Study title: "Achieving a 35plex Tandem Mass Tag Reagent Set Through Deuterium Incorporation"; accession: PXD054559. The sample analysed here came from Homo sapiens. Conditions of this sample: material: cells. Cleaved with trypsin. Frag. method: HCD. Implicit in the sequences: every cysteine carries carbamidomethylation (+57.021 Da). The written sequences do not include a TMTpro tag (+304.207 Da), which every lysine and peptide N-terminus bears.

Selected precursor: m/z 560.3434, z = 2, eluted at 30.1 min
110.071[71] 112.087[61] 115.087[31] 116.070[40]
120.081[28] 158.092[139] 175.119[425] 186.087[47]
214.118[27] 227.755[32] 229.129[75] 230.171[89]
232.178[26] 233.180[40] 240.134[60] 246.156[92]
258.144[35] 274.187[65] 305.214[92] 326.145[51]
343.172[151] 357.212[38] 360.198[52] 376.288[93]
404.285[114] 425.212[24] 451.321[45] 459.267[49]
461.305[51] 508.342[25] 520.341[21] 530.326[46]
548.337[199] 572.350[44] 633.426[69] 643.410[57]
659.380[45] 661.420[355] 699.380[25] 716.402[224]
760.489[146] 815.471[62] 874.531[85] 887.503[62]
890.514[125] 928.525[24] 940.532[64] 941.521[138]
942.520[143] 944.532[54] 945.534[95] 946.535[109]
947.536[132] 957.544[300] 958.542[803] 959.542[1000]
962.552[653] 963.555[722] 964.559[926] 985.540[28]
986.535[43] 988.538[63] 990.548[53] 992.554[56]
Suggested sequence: VGSLVNAR (almost certain)
Mods: only the fixed ones; Monoisotopic mass: 1118.6732 Da; Residues whose order the peaks leave open: none
Interpreted peaks: 112.087 -> imm(R-NH3) | 158.092 -> y1-NH3 | 175.119 -> y1 | 229.129 -> y2-NH3 | 240.134 -> internal GSL-H2O | 246.156 -> y2 | 258.144 -> internal GSL | 305.214 -> cleaved tag | 343.172 -> y3-NH3 | 357.212 -> internal GSLV | 360.198 -> y3 | 376.288 -> a1 | 404.285 -> b1 | 459.267 -> y4 | 461.305 -> b2 | 520.341 -> a3 | 530.326 -> b3-H2O | 548.337 -> b3 | 572.350 -> y5 | 633.426 -> a4 | 643.410 -> b4-H2O | 659.380 -> y6 | 661.420 -> b4 | 699.380 -> y7-NH3 | 716.402 -> y7 | 760.489 -> b5 | 874.531 -> b6